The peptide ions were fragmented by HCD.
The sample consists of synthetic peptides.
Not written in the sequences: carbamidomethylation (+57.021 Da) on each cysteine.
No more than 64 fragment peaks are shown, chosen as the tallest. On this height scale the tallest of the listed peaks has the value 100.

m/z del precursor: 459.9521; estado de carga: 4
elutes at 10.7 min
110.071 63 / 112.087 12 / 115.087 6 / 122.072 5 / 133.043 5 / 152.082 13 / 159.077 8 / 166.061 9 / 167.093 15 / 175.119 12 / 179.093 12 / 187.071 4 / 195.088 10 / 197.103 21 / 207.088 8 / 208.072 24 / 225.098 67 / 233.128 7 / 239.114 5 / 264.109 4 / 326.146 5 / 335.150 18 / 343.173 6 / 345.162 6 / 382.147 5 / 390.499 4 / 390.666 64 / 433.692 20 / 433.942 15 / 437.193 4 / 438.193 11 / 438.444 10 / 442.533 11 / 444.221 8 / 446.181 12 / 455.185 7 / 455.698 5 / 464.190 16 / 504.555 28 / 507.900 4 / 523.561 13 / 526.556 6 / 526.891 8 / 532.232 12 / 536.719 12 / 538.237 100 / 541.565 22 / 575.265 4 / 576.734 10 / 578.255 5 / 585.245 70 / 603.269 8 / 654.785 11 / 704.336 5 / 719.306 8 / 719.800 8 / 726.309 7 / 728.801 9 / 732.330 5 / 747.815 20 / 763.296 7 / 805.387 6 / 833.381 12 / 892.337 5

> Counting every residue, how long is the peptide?
Residue count: 14.

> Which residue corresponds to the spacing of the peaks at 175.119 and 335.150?
Gap: 160.031 | Match: cysteine (C) with carbamidomethylation | Residue mass: 160.031

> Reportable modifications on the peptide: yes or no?
No reportable modification.

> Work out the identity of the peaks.
175.119: y1, 335.150: y2, 464.190: y3, 390.666: y5++, 455.185: y6++, 536.719: y7++, 585.245: y8++, 390.499: y8+++, 442.533: y9+++, 504.555: y11+++, 538.237: y12+++, 438.193: y13++++, 225.098: b2, 326.146: b3, 446.181: y3-H2O, 603.269: y4-NH3, 763.296: y5-NH3, 892.337: y6-NH3, 576.734: y8-NH3++, 654.785: y9-NH3++, 719.306: y10-NH3++, 747.815: y11-NH3++, 207.088: b2-H2O, 197.103: a2, 455.698: precursor-NH3++++, 159.077: int. TG, 187.071: int. GE, 239.114: int. HT, 343.173: int. GER, 444.221: int. TGER, 110.071: imm H, 112.087: imm R-NH3, 133.043: imm C(cam), 438.444: y13++++ iso1

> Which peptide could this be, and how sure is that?
* SHTGERPYECRECR | 0.99